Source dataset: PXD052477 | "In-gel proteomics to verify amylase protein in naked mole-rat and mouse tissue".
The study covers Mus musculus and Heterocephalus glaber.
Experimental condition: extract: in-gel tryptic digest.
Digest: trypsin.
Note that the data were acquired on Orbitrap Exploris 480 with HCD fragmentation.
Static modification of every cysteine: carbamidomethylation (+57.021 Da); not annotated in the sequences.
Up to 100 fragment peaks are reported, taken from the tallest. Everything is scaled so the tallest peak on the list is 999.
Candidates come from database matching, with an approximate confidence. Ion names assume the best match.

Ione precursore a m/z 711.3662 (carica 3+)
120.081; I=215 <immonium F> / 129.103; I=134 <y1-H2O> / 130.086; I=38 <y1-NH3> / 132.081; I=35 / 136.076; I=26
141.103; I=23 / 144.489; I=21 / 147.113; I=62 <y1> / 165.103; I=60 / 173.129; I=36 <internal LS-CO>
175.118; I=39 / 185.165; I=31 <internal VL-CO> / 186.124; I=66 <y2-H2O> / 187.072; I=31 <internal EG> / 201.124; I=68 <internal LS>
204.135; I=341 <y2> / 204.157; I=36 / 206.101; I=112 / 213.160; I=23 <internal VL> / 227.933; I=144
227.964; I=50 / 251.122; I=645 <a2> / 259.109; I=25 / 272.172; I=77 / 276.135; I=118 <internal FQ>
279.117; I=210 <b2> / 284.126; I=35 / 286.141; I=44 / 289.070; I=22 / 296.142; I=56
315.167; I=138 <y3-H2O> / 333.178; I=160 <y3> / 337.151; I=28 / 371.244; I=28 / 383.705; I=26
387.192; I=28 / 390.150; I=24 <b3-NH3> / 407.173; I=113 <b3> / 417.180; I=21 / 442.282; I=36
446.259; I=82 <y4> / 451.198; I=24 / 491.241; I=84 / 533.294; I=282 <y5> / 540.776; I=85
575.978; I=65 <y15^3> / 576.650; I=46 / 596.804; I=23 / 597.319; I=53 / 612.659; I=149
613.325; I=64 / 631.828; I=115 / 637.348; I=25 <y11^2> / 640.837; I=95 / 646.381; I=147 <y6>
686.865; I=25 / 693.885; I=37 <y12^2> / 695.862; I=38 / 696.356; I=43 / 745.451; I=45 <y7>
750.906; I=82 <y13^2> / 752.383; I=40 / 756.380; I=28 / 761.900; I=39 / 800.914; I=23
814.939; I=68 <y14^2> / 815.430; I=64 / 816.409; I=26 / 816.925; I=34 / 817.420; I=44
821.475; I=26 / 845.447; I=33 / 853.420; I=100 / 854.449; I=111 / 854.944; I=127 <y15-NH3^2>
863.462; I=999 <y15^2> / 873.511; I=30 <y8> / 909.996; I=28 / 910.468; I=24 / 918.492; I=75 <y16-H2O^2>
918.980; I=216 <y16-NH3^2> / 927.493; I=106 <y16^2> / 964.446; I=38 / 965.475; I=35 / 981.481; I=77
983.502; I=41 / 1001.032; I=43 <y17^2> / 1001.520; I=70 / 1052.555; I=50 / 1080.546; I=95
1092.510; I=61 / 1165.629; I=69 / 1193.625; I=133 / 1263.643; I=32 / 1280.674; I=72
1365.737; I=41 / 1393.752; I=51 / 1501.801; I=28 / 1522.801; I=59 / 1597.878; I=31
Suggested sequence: MFQPQNLREDQVLSLEGK
Estimated confidence: near certain
Alternative assignments: none
Mass error: +1.7 ppm
Bonds covered: 15 of 17
From protein: Probable proline--tRNA ligase, mitochondrial (Pars2, G5BXH3)
Position in protein: 45-62
Species: Heterocephalus glaber